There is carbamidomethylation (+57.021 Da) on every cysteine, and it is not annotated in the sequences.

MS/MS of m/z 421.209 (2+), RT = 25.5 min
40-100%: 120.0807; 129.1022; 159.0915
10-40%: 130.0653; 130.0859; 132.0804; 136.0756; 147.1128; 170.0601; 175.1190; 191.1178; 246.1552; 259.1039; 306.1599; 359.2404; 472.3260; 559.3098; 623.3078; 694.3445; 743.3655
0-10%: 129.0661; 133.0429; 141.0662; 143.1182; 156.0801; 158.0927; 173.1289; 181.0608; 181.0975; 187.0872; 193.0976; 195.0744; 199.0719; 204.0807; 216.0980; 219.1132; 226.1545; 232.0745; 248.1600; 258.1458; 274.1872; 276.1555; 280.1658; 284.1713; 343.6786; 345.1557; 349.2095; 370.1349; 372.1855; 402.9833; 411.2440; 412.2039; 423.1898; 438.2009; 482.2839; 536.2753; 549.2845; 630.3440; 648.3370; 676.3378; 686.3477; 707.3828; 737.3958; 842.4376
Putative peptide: FASLM[Oxidation]EK
Chance of being right: 0.99
Other contenders: n/a
PTMs: oxidation on M5; Formula: C37H60N8O12S; Calculated mass: 840.4051 Da; Share of listed intensity explained: 42%; Backbone bonds with an ion: 6 of 6; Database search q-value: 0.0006; Neutral mass: 840.403 Da; Stretches of unproven order: none
Fragment assignments:
* 120.0807 = F immonium
* 129.1022 = y1-H2O
* 130.0859 = y1-NH3
* 147.1128 = y1
* 191.1178 = a2
* 219.1132 = b2
* 258.1458 = y2-H2O
* 276.1555 = y2
* 412.2039 = precursor-H2O²⁺
* 423.1898 = y3
* 536.2753 = y4
* 559.3098 = y5-CH4SO
* 623.3078 = y5
* 630.3440 = y6-CH4SO
* 676.3378 = y6-H2O
* 694.3445 = y6
Likely interfering peptide: WCAVGHAETTK, 3+, precursor 420.53. Ions: y2 248.1600, y3 349.2095, y5 549.2845, y6 686.3477, y7 743.3655, y8 842.4376

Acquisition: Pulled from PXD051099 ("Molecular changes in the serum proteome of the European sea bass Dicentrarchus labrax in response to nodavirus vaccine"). The biological source of the sample is Dicentrarchus labrax. Sample conditions: material: blood serum. The peptides come from proteins digested with trypsin. The instrument used was Orbitrap Exploris 480.